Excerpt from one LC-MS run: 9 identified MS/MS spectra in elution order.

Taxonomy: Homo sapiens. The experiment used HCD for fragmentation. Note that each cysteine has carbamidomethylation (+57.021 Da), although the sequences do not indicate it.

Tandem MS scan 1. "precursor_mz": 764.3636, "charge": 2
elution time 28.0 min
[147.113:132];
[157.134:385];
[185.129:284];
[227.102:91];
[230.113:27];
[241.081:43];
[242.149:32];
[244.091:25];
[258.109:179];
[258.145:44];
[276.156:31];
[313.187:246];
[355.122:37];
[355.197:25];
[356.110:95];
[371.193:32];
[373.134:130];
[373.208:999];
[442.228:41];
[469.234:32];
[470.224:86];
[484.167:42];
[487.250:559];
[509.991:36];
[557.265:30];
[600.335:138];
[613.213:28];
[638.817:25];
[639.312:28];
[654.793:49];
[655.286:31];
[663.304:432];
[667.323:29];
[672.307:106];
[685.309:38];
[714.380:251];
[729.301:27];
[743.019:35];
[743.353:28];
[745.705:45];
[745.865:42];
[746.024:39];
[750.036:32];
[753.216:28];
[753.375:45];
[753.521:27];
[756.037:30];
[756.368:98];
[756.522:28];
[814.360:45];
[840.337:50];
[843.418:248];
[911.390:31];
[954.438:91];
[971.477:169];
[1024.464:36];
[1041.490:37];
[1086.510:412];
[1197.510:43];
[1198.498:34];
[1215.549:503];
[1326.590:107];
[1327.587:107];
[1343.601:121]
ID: ALQEDQENINPEK
Est. probability: 0.99
Modifications: none | Backbone bonds with an ion: 11 of 12 | From protein: Cyclin-A2 (CCNA2, P20248) | Precursor neutral mass: 1526.713 Da
Peak labels:
mz,ion
147.113,y1+
276.156,y2+
373.208,y3+
487.250,y4+
600.335,y5+
714.380,y6+
843.418,y7+
971.477,y8+
1086.510,y9+
1215.549,y10+
1343.601,y11+
672.307,y11++
185.129,b2+
313.187,b3+
442.228,b4+
557.265,b5+
685.309,b6+
814.360,b7+
1041.490,b9+
258.145,y2-H2O+
355.197,y3-H2O+
469.234,y4-H2O+
470.224,y4-NH3+
954.438,y8-NH3+
1326.590,y11-NH3+
663.304,y11-H2O++
1024.464,b9-NH3+
157.134,a2+
227.102,int(PE)
230.113,int(QE-CO)
242.149,int(LQ)
244.091,int(DQ)
258.109,int(QE)
355.122,int(QED-H2O)
371.193,int(LQE)
373.134,int(QED)
1327.587,y11-NH3+ isotope

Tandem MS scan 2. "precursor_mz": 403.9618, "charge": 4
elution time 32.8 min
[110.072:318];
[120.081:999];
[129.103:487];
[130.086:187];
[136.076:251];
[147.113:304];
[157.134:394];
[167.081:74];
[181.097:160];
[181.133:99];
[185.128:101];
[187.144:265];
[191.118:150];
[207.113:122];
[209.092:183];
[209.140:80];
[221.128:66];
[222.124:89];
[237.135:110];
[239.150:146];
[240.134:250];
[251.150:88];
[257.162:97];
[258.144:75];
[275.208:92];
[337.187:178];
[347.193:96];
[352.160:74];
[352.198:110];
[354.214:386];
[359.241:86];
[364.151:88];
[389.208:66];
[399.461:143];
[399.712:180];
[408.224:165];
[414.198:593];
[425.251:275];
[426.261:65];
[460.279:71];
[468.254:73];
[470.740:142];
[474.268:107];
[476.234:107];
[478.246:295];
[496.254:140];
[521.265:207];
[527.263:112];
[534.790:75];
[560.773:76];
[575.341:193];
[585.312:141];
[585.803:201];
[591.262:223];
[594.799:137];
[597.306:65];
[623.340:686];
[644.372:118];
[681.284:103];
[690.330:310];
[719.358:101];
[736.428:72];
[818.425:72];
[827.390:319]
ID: KQPAFTIHVDEAEK
Est. probability: 0.99
Modifications: none | Backbone bonds with an ion: 11 of 13 | From protein: Cyclin-A2 (CCNA2, P20248) | Precursor neutral mass: 1611.818 Da
Peak labels:
mz,ion
147.113,y1+
347.193,y3+
476.234,y4+
591.262,y5+
690.330,y6+
827.390,y7+
414.198,y7++
470.740,y8++
521.265,y9++
594.799,y10++
257.162,b2+
354.214,b3+
425.251,b4+
337.187,b6++
129.103,y1-H2O+
130.086,y1-NH3+
258.144,y2-H2O+
239.150,b2-H2O+
240.134,b2-NH3+
120.081,b2-H2O++
408.224,b4-NH3+
399.461,precursor-H2O++++
209.140,int(HV-CO)
237.135,int(HV)
251.150,int(IH)
352.160,int(HVD)
352.198,int(TIH)
110.072,imm H
399.712,precursor-H2O++++ isotope

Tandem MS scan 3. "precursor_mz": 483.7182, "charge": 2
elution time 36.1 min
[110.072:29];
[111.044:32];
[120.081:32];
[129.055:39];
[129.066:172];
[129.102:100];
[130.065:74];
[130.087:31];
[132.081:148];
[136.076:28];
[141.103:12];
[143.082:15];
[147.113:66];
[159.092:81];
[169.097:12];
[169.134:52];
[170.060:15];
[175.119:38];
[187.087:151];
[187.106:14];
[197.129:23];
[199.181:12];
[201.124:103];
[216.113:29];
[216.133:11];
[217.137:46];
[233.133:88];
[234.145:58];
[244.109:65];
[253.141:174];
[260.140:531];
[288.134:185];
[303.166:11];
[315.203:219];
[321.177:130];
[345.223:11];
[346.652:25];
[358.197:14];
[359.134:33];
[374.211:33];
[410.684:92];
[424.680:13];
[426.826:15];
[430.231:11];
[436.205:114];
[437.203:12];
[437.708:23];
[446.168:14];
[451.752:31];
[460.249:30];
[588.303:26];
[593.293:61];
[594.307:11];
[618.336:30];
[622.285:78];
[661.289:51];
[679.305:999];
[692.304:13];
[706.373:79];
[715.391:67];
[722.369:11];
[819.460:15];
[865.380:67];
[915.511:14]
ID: TWGWDSSK
Est. probability: 0.99
Modifications: none | Backbone bonds with an ion: 7 of 7 | From protein: S-phase kinase-associated protein 2 (SKP2, Q13309) | Precursor neutral mass: 965.422 Da
Peak labels:
mz,ion
147.113,y1+
234.145,y2+
321.177,y3+
436.205,y4+
622.285,y5+
679.305,y6+
865.380,y7+
288.134,b2+
129.102,y1-H2O+
130.087,y1-NH3+
216.133,y2-H2O+
303.166,y3-H2O+
661.289,y6-H2O+
424.680,y7-NH3++
260.140,a2+
216.113,int(WG-CO)
244.109,int(WG)
359.134,int(GWD)
446.168,int(GWDS)
159.092,imm W
Looks chimeric with: M(+15.99)LIYDPAK, 2+, precursor 483.75. Ions: y3+ 315.203, b3+ 374.211, y4+ 430.231, y5+ 593.293, y6+ 706.373, y7+ 819.460

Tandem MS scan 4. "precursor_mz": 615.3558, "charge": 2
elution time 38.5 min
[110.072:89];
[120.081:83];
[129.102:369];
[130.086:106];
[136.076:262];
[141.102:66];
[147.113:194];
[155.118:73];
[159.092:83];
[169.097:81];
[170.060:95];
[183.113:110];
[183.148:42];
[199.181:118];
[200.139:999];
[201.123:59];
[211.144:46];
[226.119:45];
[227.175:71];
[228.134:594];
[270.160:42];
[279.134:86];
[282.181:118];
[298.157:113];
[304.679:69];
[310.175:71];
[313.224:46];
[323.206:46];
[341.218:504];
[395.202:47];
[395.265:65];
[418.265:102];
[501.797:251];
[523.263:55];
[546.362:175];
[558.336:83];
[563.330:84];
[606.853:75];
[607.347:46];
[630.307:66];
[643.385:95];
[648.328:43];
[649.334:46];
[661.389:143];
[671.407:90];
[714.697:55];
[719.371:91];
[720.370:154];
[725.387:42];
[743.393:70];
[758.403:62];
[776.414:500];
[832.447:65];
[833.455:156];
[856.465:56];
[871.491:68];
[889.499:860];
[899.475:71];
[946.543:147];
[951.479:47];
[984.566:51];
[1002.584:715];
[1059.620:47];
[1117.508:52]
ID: NLLIDDKGTIK
Est. probability: 0.99
Modifications: none | Backbone bonds with an ion: 8 of 10 | From protein: Cyclin-dependent kinase 1 (CDK1, P06493) | Precursor neutral mass: 1228.697 Da
Peak labels:
mz,ion
147.113,y1+
418.265,y4+
546.362,y5+
661.389,y6+
776.414,y7+
889.499,y8+
1002.584,y9+
501.797,y9++
558.336,y10++
228.134,b2+
341.218,b3+
129.102,y1-H2O+
130.086,y1-NH3+
758.403,y7-H2O+
871.491,y8-H2O+
984.566,y9-H2O+
323.206,b3-H2O+
200.139,a2+
313.224,a3+
199.181,int(LL-CO)
227.175,int(LL)

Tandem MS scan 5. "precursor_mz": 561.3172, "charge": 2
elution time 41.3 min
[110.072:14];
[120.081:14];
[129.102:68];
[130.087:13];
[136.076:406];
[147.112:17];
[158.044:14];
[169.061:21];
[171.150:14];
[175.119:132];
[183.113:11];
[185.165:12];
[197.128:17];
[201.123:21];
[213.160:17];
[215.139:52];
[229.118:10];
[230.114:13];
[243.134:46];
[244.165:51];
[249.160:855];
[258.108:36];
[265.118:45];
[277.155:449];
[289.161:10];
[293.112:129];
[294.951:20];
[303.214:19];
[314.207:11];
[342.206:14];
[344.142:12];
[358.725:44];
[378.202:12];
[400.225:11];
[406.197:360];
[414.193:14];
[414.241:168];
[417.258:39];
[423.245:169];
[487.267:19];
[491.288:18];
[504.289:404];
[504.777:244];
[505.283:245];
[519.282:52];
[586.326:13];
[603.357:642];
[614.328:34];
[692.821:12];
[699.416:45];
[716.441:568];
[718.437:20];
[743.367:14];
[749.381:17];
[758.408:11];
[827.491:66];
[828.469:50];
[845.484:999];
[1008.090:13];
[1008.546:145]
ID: LYEIVSNKR
Est. probability: 0.99
Modifications: none | Backbone bonds with an ion: 8 of 8 | From protein: Deoxynucleoside triphosphate triphosphohydrolase SAMHD1 (SAMHD1, Q9Y3Z3) | Precursor neutral mass: 1120.620 Da
Peak labels:
mz,ion
175.119,y1+
303.214,y2+
417.258,y3+
504.289,y4+
603.357,y5+
716.441,y6+
358.725,y6++
845.484,y7+
423.245,y7++
1008.546,y8+
504.777,y8++
277.155,b2+
406.197,b3+
519.282,b4+
487.267,y4-NH3+
586.326,y5-NH3+
699.416,y6-NH3+
414.241,y7-H2O++
249.160,a2+
378.202,a3+
491.288,a4+
185.165,int(IV-CO)
213.160,int(IV)
215.139,int(EI-CO)
243.134,int(EI)
265.118,int(YE-CO)
293.112,int(YE)
136.076,imm Y
505.283,y8++ isotope

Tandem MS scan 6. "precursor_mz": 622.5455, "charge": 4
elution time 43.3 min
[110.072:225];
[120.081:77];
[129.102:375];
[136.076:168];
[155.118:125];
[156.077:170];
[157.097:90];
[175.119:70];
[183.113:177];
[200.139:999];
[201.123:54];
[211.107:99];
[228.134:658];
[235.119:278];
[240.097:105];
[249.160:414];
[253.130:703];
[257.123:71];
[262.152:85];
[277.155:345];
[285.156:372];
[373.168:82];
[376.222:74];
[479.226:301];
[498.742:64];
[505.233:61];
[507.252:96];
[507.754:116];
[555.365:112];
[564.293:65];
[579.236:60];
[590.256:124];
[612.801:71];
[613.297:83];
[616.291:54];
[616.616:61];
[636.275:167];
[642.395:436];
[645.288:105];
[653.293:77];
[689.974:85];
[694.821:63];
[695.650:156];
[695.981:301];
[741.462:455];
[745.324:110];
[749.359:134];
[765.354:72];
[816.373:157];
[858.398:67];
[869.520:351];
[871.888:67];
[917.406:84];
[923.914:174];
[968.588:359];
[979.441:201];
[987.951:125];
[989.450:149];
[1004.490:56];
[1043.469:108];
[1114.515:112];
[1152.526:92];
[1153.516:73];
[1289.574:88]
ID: NLGVQQSQGWVHYMIHEPEPH picked at isotope +1
Est. probability: 0.90
Modifications: none | Backbone bonds with an ion: 14 of 20 | From protein: Cyclin-dependent kinases regulatory subunit 1 (CKS1B, P61024) | Precursor neutral mass: 2486.153 Da (M+1 peak)
Peak labels:
mz,ion
156.077,y1+
253.130,y2+
479.226,y4+
745.324,y6+
373.168,y6++
858.398,y7+
989.450,y8+
1152.526,y9+
1289.574,y10+
645.288,y10++
694.821,y11++
816.373,y13++
923.914,y15++
616.291,y15+++
987.951,y16++
228.134,b2+
285.156,b3+
749.359,b13++
1004.490,b17++
235.119,y2-H2O+
590.256,y5-H2O+
636.275,y10-H2O++
871.888,y14-NH3++
979.441,y16-NH3++
1043.469,y17-NH3++
211.107,b2-NH3+
200.139,a2+
129.102,int(GV-CO)
157.097,int(GV)
257.123,int(QQ)
110.072,imm H
136.076,imm Y

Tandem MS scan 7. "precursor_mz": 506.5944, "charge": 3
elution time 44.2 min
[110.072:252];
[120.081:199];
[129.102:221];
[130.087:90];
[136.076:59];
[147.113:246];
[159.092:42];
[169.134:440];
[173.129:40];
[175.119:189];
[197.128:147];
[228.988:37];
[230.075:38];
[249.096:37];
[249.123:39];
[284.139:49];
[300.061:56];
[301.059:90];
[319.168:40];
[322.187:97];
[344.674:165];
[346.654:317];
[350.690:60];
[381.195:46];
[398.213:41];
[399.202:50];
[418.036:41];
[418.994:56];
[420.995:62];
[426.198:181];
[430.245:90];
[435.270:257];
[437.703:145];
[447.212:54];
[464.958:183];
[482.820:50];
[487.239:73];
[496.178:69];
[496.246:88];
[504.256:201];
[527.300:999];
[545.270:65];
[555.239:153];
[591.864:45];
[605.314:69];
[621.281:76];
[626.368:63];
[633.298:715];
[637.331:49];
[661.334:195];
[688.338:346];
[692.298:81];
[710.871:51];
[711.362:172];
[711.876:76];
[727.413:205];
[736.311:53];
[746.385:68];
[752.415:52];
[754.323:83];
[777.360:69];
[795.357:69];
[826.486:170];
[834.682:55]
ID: PVNDEHVTVPPWK
Est. probability: 0.99
Modifications: none | Backbone bonds with an ion: 10 of 12 | From protein: Cyclin-A2 (CCNA2, P20248) | Precursor neutral mass: 1516.761 Da
Peak labels:
mz,ion
147.113,y1+
430.245,y3+
527.300,y4+
626.368,y5+
727.413,y6+
826.486,y7+
661.334,y11++
710.871,y12++
197.128,b2+
426.198,b4+
555.239,b5+
692.298,b6+
346.654,b6++
496.246,b9++
129.102,y1-H2O+
130.087,y1-NH3+
437.703,b8-H2O++
487.239,b9-H2O++
169.134,a2+
230.075,int(ND)
284.139,int(PW)
381.195,int(PPW)
496.178,int(NDEH)
110.072,imm H
159.092,imm W

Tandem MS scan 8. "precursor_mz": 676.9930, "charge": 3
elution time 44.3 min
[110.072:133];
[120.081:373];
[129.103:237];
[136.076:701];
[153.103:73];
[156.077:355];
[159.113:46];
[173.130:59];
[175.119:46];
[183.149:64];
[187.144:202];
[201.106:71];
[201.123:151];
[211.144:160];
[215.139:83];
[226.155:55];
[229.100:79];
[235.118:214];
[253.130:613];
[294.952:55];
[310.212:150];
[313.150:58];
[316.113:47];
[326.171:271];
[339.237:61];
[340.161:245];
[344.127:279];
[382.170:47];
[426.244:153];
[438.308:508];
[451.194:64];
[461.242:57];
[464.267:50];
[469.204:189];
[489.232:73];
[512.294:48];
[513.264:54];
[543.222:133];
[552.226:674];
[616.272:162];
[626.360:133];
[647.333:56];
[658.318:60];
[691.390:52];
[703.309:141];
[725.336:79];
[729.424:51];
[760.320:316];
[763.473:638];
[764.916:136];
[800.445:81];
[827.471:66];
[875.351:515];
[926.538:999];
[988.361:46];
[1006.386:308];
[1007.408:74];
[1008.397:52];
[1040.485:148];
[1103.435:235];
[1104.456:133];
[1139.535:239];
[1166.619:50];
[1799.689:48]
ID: KPLVPLDYPMDGSFESPH
Est. probability: 0.99
Modifications: none | Backbone bonds with an ion: 14 of 17 | From protein: Cyclin-A2 (CCNA2, P20248) | Precursor neutral mass: 2027.957 Da
Peak labels:
mz,ion
156.077,y1+
253.130,y2+
340.161,y3+
469.204,y4+
616.272,y5+
703.309,y6+
760.320,y7+
875.351,y8+
1006.386,y9+
1103.435,y10+
552.226,y10++
226.155,b2+
339.237,b3+
438.308,b4+
763.473,b7+
926.538,b8+
512.294,b9++
235.118,y2-H2O+
451.194,y4-H2O+
543.222,y10-H2O++
211.144,b4-NH3++
201.106,int(PM-CO)
229.100,int(PM)
310.212,int(PLV)
326.171,int(PLD)
344.127,int(PMD)
489.232,int(PLDY)
110.072,imm H
120.081,imm F
136.076,imm Y

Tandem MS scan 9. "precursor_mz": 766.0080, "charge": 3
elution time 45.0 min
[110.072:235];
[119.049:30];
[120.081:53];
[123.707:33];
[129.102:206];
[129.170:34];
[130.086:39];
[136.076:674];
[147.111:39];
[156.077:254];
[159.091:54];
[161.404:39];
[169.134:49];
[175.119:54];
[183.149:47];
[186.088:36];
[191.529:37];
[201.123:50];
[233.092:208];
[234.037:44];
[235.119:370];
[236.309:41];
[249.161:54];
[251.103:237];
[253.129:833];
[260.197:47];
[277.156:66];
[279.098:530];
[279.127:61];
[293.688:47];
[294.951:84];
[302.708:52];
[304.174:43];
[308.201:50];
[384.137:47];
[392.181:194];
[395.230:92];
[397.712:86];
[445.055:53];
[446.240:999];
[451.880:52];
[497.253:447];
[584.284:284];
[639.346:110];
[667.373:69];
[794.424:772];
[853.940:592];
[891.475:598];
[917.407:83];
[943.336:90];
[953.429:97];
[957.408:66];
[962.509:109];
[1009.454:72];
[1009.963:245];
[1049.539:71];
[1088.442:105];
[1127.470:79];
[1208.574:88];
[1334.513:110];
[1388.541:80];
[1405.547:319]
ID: YDLANQDHMMDAPPLSPFPH
Est. probability: 0.99
Modifications: none | Backbone bonds with an ion: 12 of 19 | From protein: Retinoblastoma-like protein 1 (RBL1, P28749) | Precursor neutral mass: 2295.002 Da
Peak labels:
mz,ion
156.077,y1+
253.129,y2+
497.253,y4+
584.284,y5+
794.424,y7+
397.712,y7++
891.475,y8+
446.240,y8++
962.509,y9+
1208.574,y11+
917.407,y16++
1009.454,y18++
279.098,b2+
392.181,b3+
957.408,b8+
1088.442,b9+
1334.513,b11+
1405.547,b12+
235.119,y2-H2O+
1388.541,b12-NH3+
251.103,a2+
186.088,int(AN)
201.123,int(LS)
384.137,int(DHM)
395.230,int(PPLS)
639.346,int(PPLSPF)
110.072,imm H
120.081,imm F
136.076,imm Y